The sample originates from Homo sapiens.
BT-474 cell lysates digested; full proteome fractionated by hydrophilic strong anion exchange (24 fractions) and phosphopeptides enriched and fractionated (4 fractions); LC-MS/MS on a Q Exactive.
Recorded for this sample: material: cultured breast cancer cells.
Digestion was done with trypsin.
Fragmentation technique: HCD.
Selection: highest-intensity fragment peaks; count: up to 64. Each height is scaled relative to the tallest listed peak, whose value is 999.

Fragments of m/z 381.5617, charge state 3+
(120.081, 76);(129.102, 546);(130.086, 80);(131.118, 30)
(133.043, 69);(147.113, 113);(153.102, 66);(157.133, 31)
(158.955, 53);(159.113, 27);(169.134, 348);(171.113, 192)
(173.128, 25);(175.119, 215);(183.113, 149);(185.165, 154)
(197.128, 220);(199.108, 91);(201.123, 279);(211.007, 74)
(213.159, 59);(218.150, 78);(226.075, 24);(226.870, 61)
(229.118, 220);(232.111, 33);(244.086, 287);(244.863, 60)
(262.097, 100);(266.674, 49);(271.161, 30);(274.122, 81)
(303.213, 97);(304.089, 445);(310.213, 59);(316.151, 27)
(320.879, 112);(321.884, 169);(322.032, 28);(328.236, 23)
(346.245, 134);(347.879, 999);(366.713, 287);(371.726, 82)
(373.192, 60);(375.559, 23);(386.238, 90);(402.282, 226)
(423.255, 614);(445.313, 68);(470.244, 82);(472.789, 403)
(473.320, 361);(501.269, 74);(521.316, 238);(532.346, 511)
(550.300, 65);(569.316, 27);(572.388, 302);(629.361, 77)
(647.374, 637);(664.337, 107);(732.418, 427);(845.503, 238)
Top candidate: TPVLC[Carbamidomethyl]VAVKR
Probability correct: 0.99
Cleavages seen: 9 of 9; Protein's organism: Homo sapiens; Stretches of unproven order: none
Peak labels: {"175.119": "y1", "303.213": "y2", "402.282": "y3", "473.320": "y4", "572.388": "y5", "732.418": "y6", "366.713": "y6 2+", "845.503": "y7", "423.255": "y7 2+", "472.789": "y8 2+", "521.316": "y9 2+", "347.879": "y9 3+", "199.108": "b2", "171.113": "a2", "375.559": "prec-H2O 3+", "310.213": "internal PVL", "373.192": "internal VLC[Carbamidomethyl]", "470.244": "internal PVLC[Carbamidomethyl]", "133.043": "immonium C(cam)"}